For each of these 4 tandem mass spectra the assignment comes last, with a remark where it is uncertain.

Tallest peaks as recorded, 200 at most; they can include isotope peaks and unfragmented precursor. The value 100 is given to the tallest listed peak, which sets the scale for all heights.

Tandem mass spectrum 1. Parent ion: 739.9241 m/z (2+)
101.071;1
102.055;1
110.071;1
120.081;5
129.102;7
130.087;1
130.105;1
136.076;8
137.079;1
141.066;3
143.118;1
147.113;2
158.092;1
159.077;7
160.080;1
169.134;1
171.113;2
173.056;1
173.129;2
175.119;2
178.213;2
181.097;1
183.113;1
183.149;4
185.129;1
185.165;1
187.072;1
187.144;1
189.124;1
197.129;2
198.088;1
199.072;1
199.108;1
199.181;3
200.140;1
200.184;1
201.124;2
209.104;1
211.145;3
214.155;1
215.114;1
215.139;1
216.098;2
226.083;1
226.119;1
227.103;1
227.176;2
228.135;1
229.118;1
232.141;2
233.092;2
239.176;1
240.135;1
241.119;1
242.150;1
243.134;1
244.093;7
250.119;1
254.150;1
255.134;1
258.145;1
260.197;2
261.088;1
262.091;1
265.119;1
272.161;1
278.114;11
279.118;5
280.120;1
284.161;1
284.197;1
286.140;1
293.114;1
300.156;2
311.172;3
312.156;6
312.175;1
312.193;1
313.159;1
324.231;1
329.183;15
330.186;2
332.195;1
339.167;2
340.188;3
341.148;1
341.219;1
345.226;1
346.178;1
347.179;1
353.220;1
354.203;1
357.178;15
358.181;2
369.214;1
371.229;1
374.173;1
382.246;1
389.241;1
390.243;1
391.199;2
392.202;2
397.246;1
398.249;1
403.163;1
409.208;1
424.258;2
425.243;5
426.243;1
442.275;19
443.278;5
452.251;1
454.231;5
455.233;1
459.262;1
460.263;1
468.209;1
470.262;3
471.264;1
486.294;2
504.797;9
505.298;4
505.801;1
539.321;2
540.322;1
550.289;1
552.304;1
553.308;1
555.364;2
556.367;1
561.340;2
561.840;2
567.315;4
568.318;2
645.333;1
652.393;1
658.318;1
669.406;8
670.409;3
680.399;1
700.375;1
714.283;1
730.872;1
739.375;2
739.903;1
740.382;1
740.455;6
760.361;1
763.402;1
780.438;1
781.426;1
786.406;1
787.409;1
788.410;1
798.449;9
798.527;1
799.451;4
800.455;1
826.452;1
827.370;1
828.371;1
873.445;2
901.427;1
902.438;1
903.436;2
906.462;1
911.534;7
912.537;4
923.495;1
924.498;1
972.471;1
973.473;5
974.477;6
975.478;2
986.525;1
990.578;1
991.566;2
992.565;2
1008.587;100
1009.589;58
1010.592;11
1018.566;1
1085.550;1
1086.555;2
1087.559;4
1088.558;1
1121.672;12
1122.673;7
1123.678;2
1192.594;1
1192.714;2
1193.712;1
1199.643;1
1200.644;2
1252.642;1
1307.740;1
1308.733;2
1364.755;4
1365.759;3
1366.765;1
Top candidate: IGN(deam)ALPLENIPIGR isolated at M+1, secure
Molecular formula: C66H112N18O20
Labelled peaks: 175.119 -> y_1, 232.141 -> y_2, 345.226 -> y_3, 442.275 -> y_4, 555.364 -> y_5, 669.406 -> y_6, 798.449 -> y_7, 911.534 -> y_8, 1008.587 -> y_9, 504.797 -> y_9^2, 1121.672 -> y_10, 561.340 -> y_10^2, 1192.714 -> y_11, 1307.740 -> y_12, 1364.755 -> y_13, 171.113 -> b_2, 286.140 -> b_3, 357.178 -> b_4, 470.262 -> b_5, 567.315 -> b_6, 680.399 -> b_7, 158.092 -> y_1-17, 215.114 -> y_2-17, 780.438 -> y_7-18, 781.426 -> y_7-17, 990.578 -> y_9-18, 991.566 -> y_9-17, 339.167 -> b_4-18, 452.251 -> b_5-18, 550.289 -> b_6-17, 906.462 -> b_9-17, 1018.566 -> b_10-18, 143.118 -> a_2, 258.145 -> a_3, 329.183 -> a_4, 539.321 -> a_6, 159.077 -> N(deam)A-28 internal, 173.056 -> GN(deam) internal, 183.149 -> LP-28 internal, 185.129 -> AL internal, 187.072 -> N(deam)A internal, 200.140 -> NI-28 internal, 211.145 -> LP internal, 215.139 -> LE-28 internal, 216.098 -> EN-28 internal, 226.083 -> EN-18 internal, 228.135 -> NI internal, 243.134 -> LE internal, 244.093 -> EN internal, 300.156 -> N(deam)AL internal, 324.231 -> LPL internal, 340.188 -> PLE internal, 454.231 -> PLEN internal, 102.055 -> immonium E, 160.080 -> N(deam)A-28 internal isotope, 330.186 -> a_4 isotope, 358.181 -> b_4 isotope, 443.278 -> y_4 isotope, 455.233 -> PLEN internal isotope, 471.264 -> b_5 isotope, 505.298 -> y_9^2 isotope, 505.801 -> y_9^2 2nd isotope, 540.322 -> a_6 isotope, 556.367 -> y_5 isotope, 561.840 -> y_10^2 isotope, 568.318 -> b_6 isotope, 670.409 -> y_6 isotope, 799.451 -> y_7 isotope, 800.455 -> y_7 2nd isotope, 912.537 -> y_8 isotope, 992.565 -> y_9-17 isotope, 1009.589 -> y_9 isotope, 1010.592 -> y_9 2nd isotope, 1122.673 -> y_10 isotope, 1123.678 -> y_10 2nd isotope, 1193.712 -> y_11 isotope, 1308.733 -> y_12 isotope, 1365.759 -> y_13 isotope, 1366.765 -> y_13 2nd isotope

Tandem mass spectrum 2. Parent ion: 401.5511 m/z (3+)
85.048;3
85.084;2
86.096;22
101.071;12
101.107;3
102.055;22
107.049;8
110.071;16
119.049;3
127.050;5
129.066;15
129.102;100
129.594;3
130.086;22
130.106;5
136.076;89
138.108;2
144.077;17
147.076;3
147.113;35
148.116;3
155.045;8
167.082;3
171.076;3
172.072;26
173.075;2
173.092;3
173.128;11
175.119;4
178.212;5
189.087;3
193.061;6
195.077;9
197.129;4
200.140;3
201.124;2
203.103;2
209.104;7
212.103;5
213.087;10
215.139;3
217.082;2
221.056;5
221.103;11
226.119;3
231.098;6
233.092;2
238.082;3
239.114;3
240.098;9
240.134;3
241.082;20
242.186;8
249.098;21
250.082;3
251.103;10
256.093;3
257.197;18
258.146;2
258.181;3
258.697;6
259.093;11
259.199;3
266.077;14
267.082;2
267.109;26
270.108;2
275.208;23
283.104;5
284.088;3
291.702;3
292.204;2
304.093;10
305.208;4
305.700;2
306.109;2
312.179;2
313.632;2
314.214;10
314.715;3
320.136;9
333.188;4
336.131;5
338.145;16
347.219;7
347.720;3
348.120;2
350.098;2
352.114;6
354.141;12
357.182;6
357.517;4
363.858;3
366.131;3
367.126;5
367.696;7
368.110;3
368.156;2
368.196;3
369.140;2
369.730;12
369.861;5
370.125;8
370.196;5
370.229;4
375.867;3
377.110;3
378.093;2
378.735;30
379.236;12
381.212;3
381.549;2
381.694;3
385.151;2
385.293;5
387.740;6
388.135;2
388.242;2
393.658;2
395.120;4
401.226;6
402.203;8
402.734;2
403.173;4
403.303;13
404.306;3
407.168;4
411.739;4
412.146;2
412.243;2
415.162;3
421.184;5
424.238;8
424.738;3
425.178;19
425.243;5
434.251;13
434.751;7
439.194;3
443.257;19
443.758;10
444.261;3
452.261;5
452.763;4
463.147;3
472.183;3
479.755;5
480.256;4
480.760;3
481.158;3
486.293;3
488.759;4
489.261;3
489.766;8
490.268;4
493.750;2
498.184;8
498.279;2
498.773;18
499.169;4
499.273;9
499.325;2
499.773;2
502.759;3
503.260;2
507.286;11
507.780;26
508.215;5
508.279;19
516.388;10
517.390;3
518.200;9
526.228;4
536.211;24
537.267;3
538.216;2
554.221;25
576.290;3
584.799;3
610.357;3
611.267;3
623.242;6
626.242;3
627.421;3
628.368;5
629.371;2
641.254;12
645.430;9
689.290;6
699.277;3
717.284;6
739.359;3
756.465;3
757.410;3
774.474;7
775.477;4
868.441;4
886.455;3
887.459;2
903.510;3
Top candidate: (ac)-QQEEELKKK isolated at M+1, favoured / (ac)-Q(deam)QEEELKKK, outside chance / (ac)-QQ(deam)EEELKKK, outside chance
Labelled peaks (first sequence): 147.113 -> y_1, 275.208 -> y_2, 138.108 -> y_2^2, 403.303 -> y_3, 516.388 -> y_4, 258.697 -> y_4^2, 645.430 -> y_5, 774.474 -> y_6, 387.740 -> y_6^2, 903.510 -> y_7, 452.261 -> y_7^2, 171.076 -> b_1, 129.102 -> y_1-18, 130.086 -> y_1-17, 257.197 -> y_2-18, 258.181 -> y_2-17, 129.594 -> y_2-17^2, 385.293 -> y_3-18, 627.421 -> y_5-18, 314.214 -> y_5-18^2, 756.465 -> y_6-18, 378.735 -> y_6-18^2, 443.257 -> y_7-18^2, 507.286 -> y_8-18^2, 507.780 -> y_8-17^2, 401.226 -> precursor^3, 370.125 -> EEE-18 internal, 388.135 -> EEE internal, 499.325 -> ELKK internal, 86.096 -> immonium L/I, 101.071 -> immonium Q, 101.107 -> immonium K, 102.055 -> immonium E, 130.106 -> y_1-18 isotope, 148.116 -> y_1 isotope, 259.199 -> y_4^2 isotope, 314.715 -> y_5-18^2 isotope, 379.236 -> y_6-18^2 isotope, 388.242 -> y_6^2 isotope, 404.306 -> y_3 isotope, 443.758 -> y_7-18^2 isotope, 444.261 -> y_7-18^2 2nd isotope, 452.763 -> y_7^2 isotope, 508.279 -> y_8-17^2 isotope, 517.390 -> y_4 isotope, 775.477 -> y_6 isotope

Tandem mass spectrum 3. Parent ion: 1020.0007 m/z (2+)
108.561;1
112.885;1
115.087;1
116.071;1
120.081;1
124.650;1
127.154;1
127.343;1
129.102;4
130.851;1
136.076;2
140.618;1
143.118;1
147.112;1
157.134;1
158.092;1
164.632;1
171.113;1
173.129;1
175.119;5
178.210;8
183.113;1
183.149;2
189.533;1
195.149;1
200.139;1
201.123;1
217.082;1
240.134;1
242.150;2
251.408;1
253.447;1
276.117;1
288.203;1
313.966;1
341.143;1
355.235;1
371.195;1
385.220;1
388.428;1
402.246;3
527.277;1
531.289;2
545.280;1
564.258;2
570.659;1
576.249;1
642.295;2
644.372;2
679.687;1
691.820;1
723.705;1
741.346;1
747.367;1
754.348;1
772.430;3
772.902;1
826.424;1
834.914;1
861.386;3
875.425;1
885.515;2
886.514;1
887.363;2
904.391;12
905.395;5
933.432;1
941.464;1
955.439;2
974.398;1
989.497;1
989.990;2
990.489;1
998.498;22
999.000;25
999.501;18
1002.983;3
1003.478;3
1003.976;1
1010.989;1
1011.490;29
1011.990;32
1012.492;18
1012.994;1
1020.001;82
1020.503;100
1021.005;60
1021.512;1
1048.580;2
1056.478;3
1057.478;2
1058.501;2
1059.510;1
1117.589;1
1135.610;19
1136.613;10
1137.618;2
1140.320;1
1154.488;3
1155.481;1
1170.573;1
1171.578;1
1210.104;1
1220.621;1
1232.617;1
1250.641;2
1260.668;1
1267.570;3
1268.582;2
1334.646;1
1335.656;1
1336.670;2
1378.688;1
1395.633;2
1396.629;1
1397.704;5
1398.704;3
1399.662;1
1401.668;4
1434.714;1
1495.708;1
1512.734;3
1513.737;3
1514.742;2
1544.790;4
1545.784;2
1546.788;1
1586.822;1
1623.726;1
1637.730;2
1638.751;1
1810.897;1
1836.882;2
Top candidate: (ac)-VNN(deam)RDFN(deam)SYIQLENLR, favoured / (ac)-VN(deam)NRDFN(deam)SYIQLENLR, outside chance
Labelled peaks (first sequence): 175.119 -> y_1, 288.203 -> y_2, 402.246 -> y_3, 531.289 -> y_4, 644.372 -> y_5, 772.430 -> y_6, 885.515 -> y_7, 1048.580 -> y_8, 1135.610 -> y_9, 1250.641 -> y_10, 1397.704 -> y_11, 1512.734 -> y_12, 834.914 -> y_13^2, 904.391 -> b_7, 1154.488 -> b_9, 1267.570 -> b_10, 1395.633 -> b_11, 1637.730 -> b_13, 158.092 -> y_1-17, 385.220 -> y_3-17, 1117.589 -> y_9-18, 1232.617 -> y_10-18, 1495.708 -> y_12-17, 887.363 -> b_7-17, 974.398 -> b_8-17, 1010.989 -> precursor-18^2, 1011.490 -> precursor-17^2, 1020.001 -> precursor^2, 242.150 -> IQ internal, 355.235 -> IQL internal, 371.195 -> QLE internal, 120.081 -> immonium F, 136.076 -> immonium Y, 886.514 -> y_7 isotope, 905.395 -> b_7 isotope, 1011.990 -> precursor-17^2 isotope, 1012.492 -> precursor-17^2 2nd isotope, 1012.994 -> precursor-17^2 3rd isotope, 1020.503 -> precursor^2 isotope, 1021.005 -> precursor^2 2nd isotope, 1021.512 -> precursor^2 3rd isotope, 1136.613 -> y_9 isotope, 1137.618 -> y_9 2nd isotope, 1155.481 -> b_9 isotope, 1268.582 -> b_10 isotope, 1396.629 -> b_11 isotope, 1398.704 -> y_11 isotope, 1513.737 -> y_12 isotope, 1514.742 -> y_12 2nd isotope, 1638.751 -> b_13 isotope

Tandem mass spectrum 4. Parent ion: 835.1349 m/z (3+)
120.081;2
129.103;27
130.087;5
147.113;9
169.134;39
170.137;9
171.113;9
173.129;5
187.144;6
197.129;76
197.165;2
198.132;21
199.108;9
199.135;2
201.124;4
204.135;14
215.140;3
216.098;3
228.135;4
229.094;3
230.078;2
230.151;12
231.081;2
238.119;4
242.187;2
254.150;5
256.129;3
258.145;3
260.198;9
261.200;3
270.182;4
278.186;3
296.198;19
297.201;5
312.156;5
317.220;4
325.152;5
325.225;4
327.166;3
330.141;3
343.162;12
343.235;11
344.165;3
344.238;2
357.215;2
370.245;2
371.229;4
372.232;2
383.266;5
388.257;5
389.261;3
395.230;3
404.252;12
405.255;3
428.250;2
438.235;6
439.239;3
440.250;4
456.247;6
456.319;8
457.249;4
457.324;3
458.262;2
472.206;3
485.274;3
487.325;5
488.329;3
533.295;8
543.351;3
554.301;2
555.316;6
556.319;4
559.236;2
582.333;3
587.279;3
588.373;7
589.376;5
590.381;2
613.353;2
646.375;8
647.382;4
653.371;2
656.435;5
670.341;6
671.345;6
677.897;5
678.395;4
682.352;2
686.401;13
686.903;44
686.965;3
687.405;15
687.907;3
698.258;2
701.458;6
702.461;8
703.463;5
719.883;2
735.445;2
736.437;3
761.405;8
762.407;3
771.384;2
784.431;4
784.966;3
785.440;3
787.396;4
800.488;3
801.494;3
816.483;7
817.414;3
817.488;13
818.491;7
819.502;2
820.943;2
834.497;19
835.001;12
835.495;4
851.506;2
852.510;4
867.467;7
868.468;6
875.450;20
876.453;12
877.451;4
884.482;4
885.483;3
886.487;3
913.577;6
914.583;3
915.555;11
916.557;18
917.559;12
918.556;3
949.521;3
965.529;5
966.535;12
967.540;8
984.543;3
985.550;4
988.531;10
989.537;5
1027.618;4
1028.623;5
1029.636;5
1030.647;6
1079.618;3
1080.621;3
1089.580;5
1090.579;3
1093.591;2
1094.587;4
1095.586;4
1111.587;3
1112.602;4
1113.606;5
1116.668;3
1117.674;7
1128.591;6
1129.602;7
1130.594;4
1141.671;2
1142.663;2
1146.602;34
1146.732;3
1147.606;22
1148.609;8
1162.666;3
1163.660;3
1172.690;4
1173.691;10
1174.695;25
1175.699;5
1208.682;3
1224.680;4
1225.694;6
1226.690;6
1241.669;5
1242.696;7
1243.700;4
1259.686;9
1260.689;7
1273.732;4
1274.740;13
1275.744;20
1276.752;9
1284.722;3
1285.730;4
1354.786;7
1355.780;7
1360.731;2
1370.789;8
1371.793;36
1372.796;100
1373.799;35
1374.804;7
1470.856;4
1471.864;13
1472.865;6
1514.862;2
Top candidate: unknown

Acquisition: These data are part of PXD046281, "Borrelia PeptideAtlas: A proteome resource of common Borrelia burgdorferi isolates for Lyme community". The biological material was derived from Borreliella burgdorferi. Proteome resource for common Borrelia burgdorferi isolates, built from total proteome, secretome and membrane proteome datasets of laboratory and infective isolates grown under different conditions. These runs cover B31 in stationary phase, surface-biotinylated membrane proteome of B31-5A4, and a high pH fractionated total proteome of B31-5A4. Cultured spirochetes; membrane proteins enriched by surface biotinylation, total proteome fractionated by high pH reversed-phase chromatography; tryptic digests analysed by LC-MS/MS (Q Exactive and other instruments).